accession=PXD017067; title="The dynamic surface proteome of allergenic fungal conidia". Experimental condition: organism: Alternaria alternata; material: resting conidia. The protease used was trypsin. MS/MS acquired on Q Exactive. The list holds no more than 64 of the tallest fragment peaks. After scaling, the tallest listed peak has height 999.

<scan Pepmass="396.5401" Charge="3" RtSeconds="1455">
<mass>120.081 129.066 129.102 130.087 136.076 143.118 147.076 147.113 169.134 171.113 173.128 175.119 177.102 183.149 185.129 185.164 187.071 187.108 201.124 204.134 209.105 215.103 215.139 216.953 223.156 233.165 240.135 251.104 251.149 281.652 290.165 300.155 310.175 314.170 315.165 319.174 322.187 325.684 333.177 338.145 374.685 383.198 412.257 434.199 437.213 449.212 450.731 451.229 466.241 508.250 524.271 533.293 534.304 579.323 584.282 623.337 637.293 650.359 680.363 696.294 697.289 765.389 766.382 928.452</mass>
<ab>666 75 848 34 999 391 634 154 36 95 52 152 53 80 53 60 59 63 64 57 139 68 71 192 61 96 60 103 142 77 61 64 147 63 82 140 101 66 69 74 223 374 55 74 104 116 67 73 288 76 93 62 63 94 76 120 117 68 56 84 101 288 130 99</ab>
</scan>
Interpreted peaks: 129.066 [y2-H2O+], 136.076 [immonium Y], 147.076 [y2+], 240.135 [b2-H2O+], 281.652 [b5-NH3++], 290.165 [b5++], 300.155 [internal LAD], 322.187 [internal AHL], 325.684 [b6++], 338.145 [internal EAH], 374.685 [b7-NH3++], 383.198 [b7++], 437.213 [internal HLAD], 449.212 [b4-NH3+], 451.229 [internal EAHL], 466.241 [b4+], 579.323 [b5+], 650.359 [b6+], 765.389 [b7+], 928.452 [b8+]
Possible identities: {"KEAHLADYLGA": "99%"}
Modifications: none; Mass error: +0.2 ppm; Matched intensity: 42%; Backbone bonds with an ion: 6 of 10; Measured neutral mass: 1186.598 Da; Order not shown by the fragments: K1-H4, G10-A11